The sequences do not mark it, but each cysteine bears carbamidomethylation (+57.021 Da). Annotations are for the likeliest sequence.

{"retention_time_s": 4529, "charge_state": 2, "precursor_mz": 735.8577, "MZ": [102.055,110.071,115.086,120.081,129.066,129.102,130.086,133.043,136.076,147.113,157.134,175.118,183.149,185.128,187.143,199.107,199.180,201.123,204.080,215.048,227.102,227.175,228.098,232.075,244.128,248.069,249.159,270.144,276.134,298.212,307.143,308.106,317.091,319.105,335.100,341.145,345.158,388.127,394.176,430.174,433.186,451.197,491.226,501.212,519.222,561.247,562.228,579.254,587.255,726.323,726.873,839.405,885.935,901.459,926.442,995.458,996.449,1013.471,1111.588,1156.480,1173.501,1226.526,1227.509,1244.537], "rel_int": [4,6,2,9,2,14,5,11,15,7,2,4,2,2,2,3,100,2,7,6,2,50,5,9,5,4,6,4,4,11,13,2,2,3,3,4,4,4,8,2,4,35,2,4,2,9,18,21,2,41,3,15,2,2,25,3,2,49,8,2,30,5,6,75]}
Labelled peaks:
y1	147.113
y2	307.143
y3	394.176
y4	451.197
y5	579.254
y6	726.323
y7	839.405
y8	926.442
y9	1013.471
y10	1173.501
y10++	587.255
y11	1244.537
b2	227.175
b3	298.212
y1-H2O	129.102
y1-NH3	130.086
y4-H2O	433.186
y5-H2O	561.247
y5-NH3	562.228
y9-H2O	995.458
y9-NH3	996.449
y10-NH3	1156.480
y11-H2O	1226.526
y11-NH3	1227.509
a2	199.180
internal IA-CO	157.134
internal IA	185.128
internal SL	201.123
internal AC-CO	204.080
internal AC	232.075
internal CS	248.069
internal FQ	276.134
internal CSS-H2O	317.091
internal ACS	319.105
internal CSS	335.100
internal IAC	345.158
Imm-F	120.081
Imm-C(cam)	133.043
Peptide matches:
- LIACSSLFQGSCK 0.99
Modifications: only the fixed ones; Chemical formula: C62H103N17O20S2; Theoretical neutral mass: 1469.7007 Da; Error: +0.1 ppm; Explained intensity: 85%; Bond coverage: 11 of 12; Protein match: PLXNA (MEDL_1027, A0A8S3PPB3); Residues: 108-120; Taxon: Mytilus edulis; Observed mass: 1469.701 Da; Order taken from the database: none

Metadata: Sampled organism(s): Mytilus edulis. Protease used: trypsin. Measurements were performed with Q Exactive as the instrument.